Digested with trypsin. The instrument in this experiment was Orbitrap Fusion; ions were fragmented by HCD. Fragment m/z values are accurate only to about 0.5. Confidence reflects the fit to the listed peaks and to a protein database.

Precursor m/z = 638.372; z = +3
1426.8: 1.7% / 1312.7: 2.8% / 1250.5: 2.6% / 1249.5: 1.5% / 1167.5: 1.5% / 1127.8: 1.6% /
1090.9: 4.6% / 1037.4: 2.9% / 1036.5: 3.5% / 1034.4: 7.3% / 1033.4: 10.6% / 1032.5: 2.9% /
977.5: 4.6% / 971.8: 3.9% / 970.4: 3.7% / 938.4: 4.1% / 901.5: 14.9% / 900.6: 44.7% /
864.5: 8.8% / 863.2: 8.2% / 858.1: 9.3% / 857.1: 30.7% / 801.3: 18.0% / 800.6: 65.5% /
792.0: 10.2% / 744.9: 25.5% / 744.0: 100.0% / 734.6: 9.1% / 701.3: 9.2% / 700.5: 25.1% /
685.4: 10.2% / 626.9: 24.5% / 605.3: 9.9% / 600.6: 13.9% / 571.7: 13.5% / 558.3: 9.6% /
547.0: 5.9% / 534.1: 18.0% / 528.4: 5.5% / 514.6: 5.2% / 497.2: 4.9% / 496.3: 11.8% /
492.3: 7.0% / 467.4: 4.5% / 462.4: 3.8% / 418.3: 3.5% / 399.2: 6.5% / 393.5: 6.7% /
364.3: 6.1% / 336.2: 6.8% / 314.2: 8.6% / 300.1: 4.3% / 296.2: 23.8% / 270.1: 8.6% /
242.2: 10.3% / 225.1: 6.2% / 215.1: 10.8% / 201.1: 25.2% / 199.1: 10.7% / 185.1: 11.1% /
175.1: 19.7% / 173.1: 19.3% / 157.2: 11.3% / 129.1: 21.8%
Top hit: LSIISFHSLEDRIVKR (confidence 99%)
Modifications: none | Molecular formula: C86H145N25O24 | Monoisotopic mass: 1912.0894 Da | Cleavages seen: 9 of 15 | Neutral mass: 1912.094 Da | Order taken from the database: S5-F6, S8-E10, R12-K15
Peak annotations:
1426.8: 1.7% "n/a" / 1312.7: 2.8% "n/a" / 1250.5: 2.6% "n/a" / 1249.5: 1.5% "n/a" / 1167.5: 1.5% "n/a" / 1127.8: 1.6% "b10" /
1090.9: 4.6% "n/a" / 1037.4: 2.9% "n/a" / 1036.5: 3.5% "n/a" / 1034.4: 7.3% "n/a" / 1033.4: 10.6% "n/a" / 1032.5: 2.9% "n/a" /
977.5: 4.6% "n/a" / 971.8: 3.9% "n/a" / 970.4: 3.7% "n/a" / 938.4: 4.1% "n/a" / 901.5: 14.9% "n/a" / 900.6: 44.7% "y15++" /
864.5: 8.8% "n/a" / 863.2: 8.2% "n/a" / 858.1: 9.3% "n/a" / 857.1: 30.7% "y14++" / 801.3: 18.0% "n/a" / 800.6: 65.5% "y13++" /
792.0: 10.2% "n/a" / 744.9: 25.5% "n/a" / 744.0: 100.0% "y12++" / 734.6: 9.1% "n/a" / 701.3: 9.2% "n/a" / 700.5: 25.1% "n/a" /
685.4: 10.2% "n/a" / 626.9: 24.5% "y10++" / 605.3: 9.9% "n/a" / 600.6: 13.9% "n/a" / 571.7: 13.5% "y14+++" / 558.3: 9.6% "y9++" /
547.0: 5.9% "n/a" / 534.1: 18.0% "y13+++" / 528.4: 5.5% "n/a" / 514.6: 5.2% "n/a" / 497.2: 4.9% "n/a" / 496.3: 11.8% "b5-H2O or y12+++" /
492.3: 7.0% "n/a" / 467.4: 4.5% "n/a" / 462.4: 3.8% "n/a" / 418.3: 3.5% "y10+++" / 399.2: 6.5% "n/a" / 393.5: 6.7% "n/a" /
364.3: 6.1% "n/a" / 336.2: 6.8% "y5++" / 314.2: 8.6% "b3" / 300.1: 4.3% "n/a" / 296.2: 23.8% "b3-H2O" / 270.1: 8.6% "n/a" /
242.2: 10.3% "n/a" / 225.1: 6.2% "n/a" / 215.1: 10.8% "n/a" / 201.1: 25.2% "b2" / 199.1: 10.7% "n/a" / 185.1: 11.1% "n/a" /
175.1: 19.7% "y1" / 173.1: 19.3% "a2" / 157.2: 11.3% "y1-H2O" / 129.1: 21.8% "n/a"